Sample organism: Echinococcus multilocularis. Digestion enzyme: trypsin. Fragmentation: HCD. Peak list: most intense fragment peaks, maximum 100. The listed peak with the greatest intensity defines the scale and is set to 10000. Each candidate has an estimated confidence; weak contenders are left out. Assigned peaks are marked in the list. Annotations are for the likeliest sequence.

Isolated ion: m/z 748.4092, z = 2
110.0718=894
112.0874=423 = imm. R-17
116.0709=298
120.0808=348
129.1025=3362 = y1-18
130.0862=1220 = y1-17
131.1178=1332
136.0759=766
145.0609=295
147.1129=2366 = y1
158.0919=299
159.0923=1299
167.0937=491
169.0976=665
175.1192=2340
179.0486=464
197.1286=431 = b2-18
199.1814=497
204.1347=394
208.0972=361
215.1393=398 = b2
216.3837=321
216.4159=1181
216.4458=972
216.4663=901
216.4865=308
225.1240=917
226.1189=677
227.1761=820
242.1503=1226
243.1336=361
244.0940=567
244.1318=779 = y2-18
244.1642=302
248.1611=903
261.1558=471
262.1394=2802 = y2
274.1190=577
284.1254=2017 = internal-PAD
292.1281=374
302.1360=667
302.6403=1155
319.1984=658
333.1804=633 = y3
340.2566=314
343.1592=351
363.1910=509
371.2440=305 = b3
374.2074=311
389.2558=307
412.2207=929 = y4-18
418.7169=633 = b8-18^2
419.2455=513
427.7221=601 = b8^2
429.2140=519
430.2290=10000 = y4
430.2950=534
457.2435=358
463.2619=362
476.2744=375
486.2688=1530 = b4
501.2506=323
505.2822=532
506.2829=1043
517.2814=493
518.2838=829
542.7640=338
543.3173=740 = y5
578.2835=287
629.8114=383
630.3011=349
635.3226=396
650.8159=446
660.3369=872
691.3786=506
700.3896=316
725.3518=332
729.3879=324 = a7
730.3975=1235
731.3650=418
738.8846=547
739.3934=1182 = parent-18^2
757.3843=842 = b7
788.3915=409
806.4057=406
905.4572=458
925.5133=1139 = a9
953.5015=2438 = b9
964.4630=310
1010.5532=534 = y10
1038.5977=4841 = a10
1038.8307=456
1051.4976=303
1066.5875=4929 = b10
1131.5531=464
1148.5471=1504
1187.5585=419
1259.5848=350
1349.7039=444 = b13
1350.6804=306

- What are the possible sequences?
  LTRDPSSPVIPADK
Confidence in the match: 0.99

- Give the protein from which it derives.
  Phospholipase B-like (EmuJ_000220500, A0A087W0Z8), residues 273 to 286.

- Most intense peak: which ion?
  That peak, m/z 430.2290, is y4: the last 4 residues (PADK), charge 1+.

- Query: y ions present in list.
  y1, y2, y3, y4, y5 and y10.